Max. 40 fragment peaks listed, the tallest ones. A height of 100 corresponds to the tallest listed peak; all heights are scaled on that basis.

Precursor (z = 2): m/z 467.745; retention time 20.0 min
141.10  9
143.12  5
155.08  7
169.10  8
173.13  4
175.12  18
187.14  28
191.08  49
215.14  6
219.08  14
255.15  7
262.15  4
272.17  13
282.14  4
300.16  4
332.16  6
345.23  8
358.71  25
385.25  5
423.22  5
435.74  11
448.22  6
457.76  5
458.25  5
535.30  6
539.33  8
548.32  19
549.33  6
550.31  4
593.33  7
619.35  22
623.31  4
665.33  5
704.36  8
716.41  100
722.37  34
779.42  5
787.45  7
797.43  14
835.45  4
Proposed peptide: M(ox)APAYLPR (99%)
Modified residues: oxidation on M1; Chemical formula: C42H67N11O11S; From protein: Centrosomal protein of 97 kDa (CEP97, Q8IW35); Residues: 163-170; Observed mass: 933.475 Da
Peak annotations:
internal-AP-CO 141.10
b_2-CH4SO 155.08
internal-AP 169.10
y_1 175.12
a_2 191.08
b_2 219.08
y_2-NH3 255.15
y_2 272.17
internal-PAY 332.16
y_6^2+ 358.71
y_3 385.25
prec-CH4SO^2+ 435.74
y_4 548.32
y_5 619.35
y_6 716.41
y_7 787.45

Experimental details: Biological source: Homo sapiens. A COFRADIC protocol is applied to enrich ubiquitinated peptides from a native human Jurkat cell lysate and map endogenous ubiquitination sites without tagged ubiquitin or remnant antibodies. A single lysate was processed and its COFRADIC fractions were analysed separately by LC-MS/MS. Sample details: run type: fraction series; strain: Jurkat; material: cell lysate; extract: ubiquitinated peptides (COFRADIC enrichment); method: Q Exactive. Proteins were proteolysed with trypsin. Peptide fragmentation: HCD.